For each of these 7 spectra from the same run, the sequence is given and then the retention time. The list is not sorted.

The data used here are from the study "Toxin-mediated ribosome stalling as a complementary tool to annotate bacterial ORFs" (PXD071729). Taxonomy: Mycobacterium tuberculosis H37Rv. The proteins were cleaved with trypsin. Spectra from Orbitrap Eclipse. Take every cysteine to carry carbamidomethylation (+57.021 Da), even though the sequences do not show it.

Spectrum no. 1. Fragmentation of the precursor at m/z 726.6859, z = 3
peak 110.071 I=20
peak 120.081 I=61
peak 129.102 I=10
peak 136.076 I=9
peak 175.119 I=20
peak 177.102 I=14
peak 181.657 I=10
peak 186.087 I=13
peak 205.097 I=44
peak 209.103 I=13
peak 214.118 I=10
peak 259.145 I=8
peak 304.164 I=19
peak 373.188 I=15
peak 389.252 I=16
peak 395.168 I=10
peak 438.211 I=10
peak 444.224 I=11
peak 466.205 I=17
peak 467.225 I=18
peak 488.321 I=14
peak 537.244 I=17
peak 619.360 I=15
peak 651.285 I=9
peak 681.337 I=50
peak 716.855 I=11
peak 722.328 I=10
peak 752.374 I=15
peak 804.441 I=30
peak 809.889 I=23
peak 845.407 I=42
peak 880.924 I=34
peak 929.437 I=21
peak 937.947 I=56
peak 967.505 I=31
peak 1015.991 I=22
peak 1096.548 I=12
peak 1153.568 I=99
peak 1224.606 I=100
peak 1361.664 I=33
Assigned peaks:
mz,ion
175.119,y(1) +R
389.252,y(3) +TL
488.321,y(4) +V
619.360,y(5) +M
804.441,y(7) +GQ
967.505,y(8) +Y
1096.548,y(9) +E
1153.568,y(10) +G
1224.606,y(11) +A
1361.664,y(12) +H
681.337,y(12)²⁺
716.855,y(13)²⁺ +A
752.374,y(14)²⁺ +A
809.889,y(15)²⁺ +D
845.407,y(16)²⁺ +A
880.924,y(17)²⁺ +A
937.947,y(18)²⁺ +N
1015.991,y(20)²⁺ +GV
205.097,b(2) +FG
304.164,b(3) +V
929.437,y(18)-NH3²⁺
177.102,a(2)
186.087,internal-NA
209.103,internal-AH
214.118,internal-VN
395.168,internal-DAAH
110.071,imm. H
120.081,imm. F
136.076,imm. Y
Potential peptides:
  FGVNAADAAHAGEYGQMVTLR - 0.99
tR = 85.1 min

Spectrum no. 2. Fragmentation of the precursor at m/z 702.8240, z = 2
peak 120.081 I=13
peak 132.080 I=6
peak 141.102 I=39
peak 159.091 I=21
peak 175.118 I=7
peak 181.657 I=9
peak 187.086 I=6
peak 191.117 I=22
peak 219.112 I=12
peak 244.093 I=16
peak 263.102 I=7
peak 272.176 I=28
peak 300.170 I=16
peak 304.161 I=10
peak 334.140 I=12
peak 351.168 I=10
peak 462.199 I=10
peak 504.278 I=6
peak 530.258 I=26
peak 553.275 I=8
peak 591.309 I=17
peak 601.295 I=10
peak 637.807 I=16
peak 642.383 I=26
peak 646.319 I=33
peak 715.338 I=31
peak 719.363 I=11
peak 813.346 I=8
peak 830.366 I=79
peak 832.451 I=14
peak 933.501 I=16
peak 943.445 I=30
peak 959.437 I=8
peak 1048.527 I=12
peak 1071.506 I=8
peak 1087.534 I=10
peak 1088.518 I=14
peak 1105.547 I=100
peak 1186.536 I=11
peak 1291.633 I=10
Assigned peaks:
mz,ion
175.118,y(1) +R
304.161,y(2) +E
530.258,y(4) +PE
601.295,y(5) +A
715.338,y(6) +N
830.366,y(7) +D
943.445,y(8) +I
1071.506,y(9) +Q
1186.536,y(10) +D
219.112,b(2) +AF
334.140,b(3) +D
462.199,b(4) +Q
813.346,y(7)-NH3
191.117,a(2)
120.081,imm. F
Potential peptides:
  AFDQIDNAPEER - 0.99
Probable second peptide in the scan: IWGDTLQSNKDK (2+), giving b(2) 300.170, y(4) 504.278, y(5) 591.309, y(7) 832.451, y(8) 933.501, y(9) 1048.527, y(10) 1105.547, y(11) 1291.633
tR = 50.3 min

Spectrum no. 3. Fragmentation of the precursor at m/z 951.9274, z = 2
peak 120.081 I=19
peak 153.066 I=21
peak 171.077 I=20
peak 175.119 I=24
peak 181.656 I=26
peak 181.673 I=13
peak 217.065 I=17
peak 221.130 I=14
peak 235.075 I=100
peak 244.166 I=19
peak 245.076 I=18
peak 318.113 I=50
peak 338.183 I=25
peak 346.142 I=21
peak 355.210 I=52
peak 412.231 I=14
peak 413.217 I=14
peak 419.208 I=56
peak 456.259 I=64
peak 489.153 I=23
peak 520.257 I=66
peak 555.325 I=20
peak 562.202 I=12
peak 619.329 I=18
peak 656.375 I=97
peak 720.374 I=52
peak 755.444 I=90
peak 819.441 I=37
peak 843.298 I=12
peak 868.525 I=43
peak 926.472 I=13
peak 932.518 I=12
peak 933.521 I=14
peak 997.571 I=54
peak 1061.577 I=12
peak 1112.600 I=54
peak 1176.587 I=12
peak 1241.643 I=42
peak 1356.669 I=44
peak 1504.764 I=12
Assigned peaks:
mz,ion
175.119,y(1) +R
419.208,y(3) +PM[Oxidation]
520.257,y(4) +T
619.329,y(5) +V
720.374,y(6) +T
819.441,y(7) +V
932.518,y(8) +I
1061.577,y(9) +E
1176.587,y(10) +D
235.075,b(2) +M[Oxidation]S
355.210,y(3)-CH4SO
456.259,y(4)-CH4SO
555.325,y(5)-CH4SO
656.375,y(6)-CH4SO
755.444,y(7)-CH4SO
868.525,y(8)-CH4SO
997.571,y(9)-CH4SO
1112.600,y(10)-CH4SO
1241.643,y(11)-CH4SO
1356.669,y(12)-CH4SO
171.077,b(2)-CH4SO
217.065,b(2)-H2O
318.113,b(3)-H2O
346.142,internal-TPM[Oxidation]
120.081,imm. F
933.521,y(8) isotope
Potential peptides:
  M[Oxidation]STFDEDEIVTVTPM[Oxidation]R - 0.99
tR = 76.3 min

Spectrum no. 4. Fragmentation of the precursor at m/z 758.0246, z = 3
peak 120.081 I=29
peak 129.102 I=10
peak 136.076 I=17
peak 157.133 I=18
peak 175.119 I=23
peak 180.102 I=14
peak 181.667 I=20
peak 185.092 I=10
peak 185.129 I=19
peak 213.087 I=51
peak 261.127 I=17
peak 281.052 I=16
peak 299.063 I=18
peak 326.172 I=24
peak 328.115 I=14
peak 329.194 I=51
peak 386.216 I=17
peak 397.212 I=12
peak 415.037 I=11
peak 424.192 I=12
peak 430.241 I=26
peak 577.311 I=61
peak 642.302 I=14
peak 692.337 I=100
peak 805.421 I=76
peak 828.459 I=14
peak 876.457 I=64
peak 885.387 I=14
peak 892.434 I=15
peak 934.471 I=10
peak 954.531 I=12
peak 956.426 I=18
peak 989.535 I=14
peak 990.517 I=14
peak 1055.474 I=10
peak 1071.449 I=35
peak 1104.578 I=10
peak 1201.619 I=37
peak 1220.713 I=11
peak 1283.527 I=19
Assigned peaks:
mz,ion
175.119,y(1) +R
329.194,y(3) +PG
430.241,y(4) +T
577.311,y(5) +F
692.337,y(6) +D
805.421,y(7) +L
876.457,y(8) +A
989.535,y(9) +L
1104.578,y(10) +D
1201.619,y(11) +P
261.127,b(2) +LM[Oxidation]
424.192,b(3) +Y
642.302,b(5) +FA
885.387,b(7) +NE
956.426,b(8) +A
1071.449,b(9) +D
1283.527,b(11) +PD
157.133,internal-LA-CO
185.092,internal-DP-CO
185.129,internal-LA
213.087,internal-DP
326.172,internal-PDL
328.115,internal-DPD
397.212,internal-PDLA
120.081,imm. F
136.076,imm. Y
Potential peptides:
  LM[Oxidation]YFANEADPDLALDFTPGR - 0.99
tR = 102.4 min

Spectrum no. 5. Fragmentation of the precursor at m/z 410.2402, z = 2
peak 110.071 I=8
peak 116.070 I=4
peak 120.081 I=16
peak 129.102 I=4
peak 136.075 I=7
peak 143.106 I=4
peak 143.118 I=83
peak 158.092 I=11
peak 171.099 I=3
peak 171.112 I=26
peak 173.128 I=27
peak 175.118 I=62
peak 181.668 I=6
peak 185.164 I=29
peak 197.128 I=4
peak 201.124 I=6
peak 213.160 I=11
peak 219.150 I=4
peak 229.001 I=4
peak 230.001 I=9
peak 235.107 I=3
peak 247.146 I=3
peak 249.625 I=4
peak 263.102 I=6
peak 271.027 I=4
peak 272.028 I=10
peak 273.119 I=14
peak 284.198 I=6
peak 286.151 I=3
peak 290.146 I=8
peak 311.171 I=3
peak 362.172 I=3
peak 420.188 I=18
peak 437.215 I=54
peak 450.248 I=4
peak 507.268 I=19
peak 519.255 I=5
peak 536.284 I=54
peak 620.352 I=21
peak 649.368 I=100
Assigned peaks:
mz,ion
175.118,y(1) +R
290.146,y(2) +D
437.215,y(3) +F
536.284,y(4) +V
649.368,y(5) +L
171.112,b(2) +AV
284.198,b(3) +L
158.092,y(1)-NH3
273.119,y(2)-NH3
420.188,y(3)-NH3
519.255,y(4)-NH3
143.118,a(2)
185.164,internal-VL-CO
213.160,internal-VL
219.150,internal-VF-CO
235.107,internal-FD-CO
247.146,internal-VF
263.102,internal-FD
362.172,internal-VFD
120.081,imm. F
Potential peptides:
  AVLVFDR - 0.99
tR = 67.3 min

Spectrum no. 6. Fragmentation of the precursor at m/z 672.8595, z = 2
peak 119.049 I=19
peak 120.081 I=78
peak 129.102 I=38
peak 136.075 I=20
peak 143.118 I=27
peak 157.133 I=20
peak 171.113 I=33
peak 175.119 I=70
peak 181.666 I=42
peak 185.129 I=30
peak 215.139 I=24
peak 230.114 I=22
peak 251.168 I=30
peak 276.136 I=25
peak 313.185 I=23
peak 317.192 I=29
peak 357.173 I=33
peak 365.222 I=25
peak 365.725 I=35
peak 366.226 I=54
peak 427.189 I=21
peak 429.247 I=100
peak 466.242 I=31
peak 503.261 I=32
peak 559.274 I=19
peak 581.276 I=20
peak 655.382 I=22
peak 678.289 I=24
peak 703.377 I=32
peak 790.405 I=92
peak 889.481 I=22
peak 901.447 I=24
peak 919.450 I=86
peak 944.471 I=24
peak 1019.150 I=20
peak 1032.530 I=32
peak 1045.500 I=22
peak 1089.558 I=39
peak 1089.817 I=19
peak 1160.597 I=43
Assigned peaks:
mz,ion
175.119,y(1) +R
317.192,y(3) +AA
503.261,y(5) +AD
703.377,y(7) +SI
790.405,y(8) +S
919.450,y(9) +E
1032.530,y(10) +L
1089.558,y(11) +G
1160.597,y(12) +A
185.129,b(2) +LA
313.185,b(4) +AG
901.447,y(9)-H2O
157.133,a(2)
Potential peptides:
  LAAGLESSIADAAR - 0.99
tR = 73.9 min

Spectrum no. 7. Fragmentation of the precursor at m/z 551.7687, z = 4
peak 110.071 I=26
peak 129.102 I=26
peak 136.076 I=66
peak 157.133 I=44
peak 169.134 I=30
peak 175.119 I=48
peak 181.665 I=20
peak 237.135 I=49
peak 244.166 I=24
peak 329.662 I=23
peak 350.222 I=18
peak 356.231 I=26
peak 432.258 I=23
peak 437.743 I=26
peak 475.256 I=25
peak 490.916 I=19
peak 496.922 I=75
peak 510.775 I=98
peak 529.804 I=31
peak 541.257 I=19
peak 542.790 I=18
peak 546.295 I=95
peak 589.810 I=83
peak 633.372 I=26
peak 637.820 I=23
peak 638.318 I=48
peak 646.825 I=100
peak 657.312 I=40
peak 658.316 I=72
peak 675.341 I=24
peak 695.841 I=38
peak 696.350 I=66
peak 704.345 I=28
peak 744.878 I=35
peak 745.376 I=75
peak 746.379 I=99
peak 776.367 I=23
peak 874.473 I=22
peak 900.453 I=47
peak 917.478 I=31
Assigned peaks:
mz,ion
175.119,y(1) +R
633.372,y(5)
475.256,y(7)²⁺ +CR
510.775,y(8)²⁺ +A
546.295,y(9)²⁺ +A
589.810,y(10)²⁺ +S
704.345,y(12)²⁺ +DN
776.367,y(14)²⁺ +GS
237.135,b(2) +VH
350.222,b(3) +I
356.231,y(3)-NH3
637.820,y(11)-H2O²⁺
638.318,y(11)-NH3²⁺
110.071,imm. H
136.076,imm. Y
Potential peptides:
  VHIDTSGSDNSAACRPYVVR - 0.99
tR = 51.7 min